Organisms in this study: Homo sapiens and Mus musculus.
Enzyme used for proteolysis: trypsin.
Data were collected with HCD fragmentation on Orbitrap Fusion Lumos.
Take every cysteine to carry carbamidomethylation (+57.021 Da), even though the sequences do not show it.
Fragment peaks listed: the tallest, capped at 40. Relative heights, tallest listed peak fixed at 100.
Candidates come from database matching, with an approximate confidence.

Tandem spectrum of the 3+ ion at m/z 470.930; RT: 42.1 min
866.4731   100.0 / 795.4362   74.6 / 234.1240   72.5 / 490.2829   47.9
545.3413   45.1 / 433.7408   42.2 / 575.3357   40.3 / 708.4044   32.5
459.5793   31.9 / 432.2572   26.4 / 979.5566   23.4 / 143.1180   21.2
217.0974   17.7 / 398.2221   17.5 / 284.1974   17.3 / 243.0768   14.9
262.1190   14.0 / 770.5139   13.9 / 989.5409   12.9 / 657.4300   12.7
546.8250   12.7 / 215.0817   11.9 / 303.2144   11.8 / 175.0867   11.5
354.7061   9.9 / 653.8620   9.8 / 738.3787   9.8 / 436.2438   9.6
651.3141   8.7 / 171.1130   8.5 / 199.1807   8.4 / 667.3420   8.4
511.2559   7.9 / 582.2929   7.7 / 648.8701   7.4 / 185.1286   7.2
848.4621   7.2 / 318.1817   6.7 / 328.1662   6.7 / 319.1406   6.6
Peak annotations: 303.2144 is y2, 432.2572 is y3, 545.3413 is y4, 708.4044 is y5, 354.7061 is y5++, 795.4362 is y6, 398.2221 is y6++, 866.4731 is y7, 433.7408 is y7++, 979.5566 is y8, 490.2829 is y8++, 546.8250 is y9++, 575.3357 is y10++, 648.8701 is y11++, 262.1190 is b2, 319.1406 is b3, 848.4621 is y7-H2O, 234.1240 is a2, 143.1180 is GL-CO internal, 171.1130 is GL internal, 185.1286 is IA internal, 284.1974 is GLI internal, 318.1817 is FGL internal
Proposed peptide: NFGLIASYLERK, very high
PTMs: none; Chemical formula: C65H103N17O18; Calculated mass: 1409.7667 Da; Backbone bonds with an ion: 10 of 11; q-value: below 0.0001; Measured neutral mass: 1409.768 Da; Stretches of unproven order: R11-K12